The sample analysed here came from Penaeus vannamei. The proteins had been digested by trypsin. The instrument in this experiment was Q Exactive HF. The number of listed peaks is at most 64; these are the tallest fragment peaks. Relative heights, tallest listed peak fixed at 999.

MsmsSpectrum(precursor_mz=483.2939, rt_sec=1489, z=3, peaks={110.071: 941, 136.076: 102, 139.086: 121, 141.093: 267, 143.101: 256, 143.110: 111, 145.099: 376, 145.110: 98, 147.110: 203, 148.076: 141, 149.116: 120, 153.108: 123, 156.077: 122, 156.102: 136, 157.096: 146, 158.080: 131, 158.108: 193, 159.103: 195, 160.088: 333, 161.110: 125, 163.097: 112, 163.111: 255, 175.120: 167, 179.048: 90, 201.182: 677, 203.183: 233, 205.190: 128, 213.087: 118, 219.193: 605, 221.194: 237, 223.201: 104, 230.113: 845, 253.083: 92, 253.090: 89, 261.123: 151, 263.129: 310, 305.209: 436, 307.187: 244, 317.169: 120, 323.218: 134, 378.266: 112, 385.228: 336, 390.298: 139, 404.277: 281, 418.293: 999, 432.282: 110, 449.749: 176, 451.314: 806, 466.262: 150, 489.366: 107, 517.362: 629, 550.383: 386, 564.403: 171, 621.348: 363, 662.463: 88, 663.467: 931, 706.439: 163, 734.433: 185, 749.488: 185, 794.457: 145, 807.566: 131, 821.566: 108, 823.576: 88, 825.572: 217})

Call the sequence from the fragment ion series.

The precursor m/z of 483.2939 at charge 3+ translates to a neutral mass of 1446.860 Da.

Reading the y ions from the C-terminus, with water plus a proton (19.018) as the start:
y1 451.314: +432.296 = K(+304.21)
y2 550.383: +99.069 = V
y4 794.457: +244.074 = a gap (could be D + E, or M(+15.99) + P, in either order)
From the last y ion to the intact peptide (MH+): 653.41 = a gap that this step does not resolve

b series, N-terminal residue first, counted from a proton (1.007):
b1 418.293: +417.286 = L/I with the terminal +304.21
b2 517.362: +99.069 = V

Across the two ladders, b 517.362 to the complement of y 794.457: 137.06 = H

These singly charged ions give only part of the sequence: [iTRAQ8plex]-LVH<gap 244.074>VK[iTRAQ8plex]. L = Leu or Ile.

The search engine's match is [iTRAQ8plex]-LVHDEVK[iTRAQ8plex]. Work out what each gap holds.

- DE: calculated 244.070, observed 244.074
Calculated mass 1446.866 Da; observed 1446.860 Da.

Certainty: secure, 99%
Matched peaks: 451.314 y_1 +K[iTRAQ8plex]; 550.383 y_2 +V; 794.457 y_4 +DE; 466.262 y_5++ +H; 418.293 b_1 +[iTRAQ8plex]-L; 517.362 b_2 +V; 385.228 b_4++ +HD; 449.749 b_5++ +E; 390.298 a_1; 489.366 a_2; 110.071 immonium H; 305.209 cleaved tag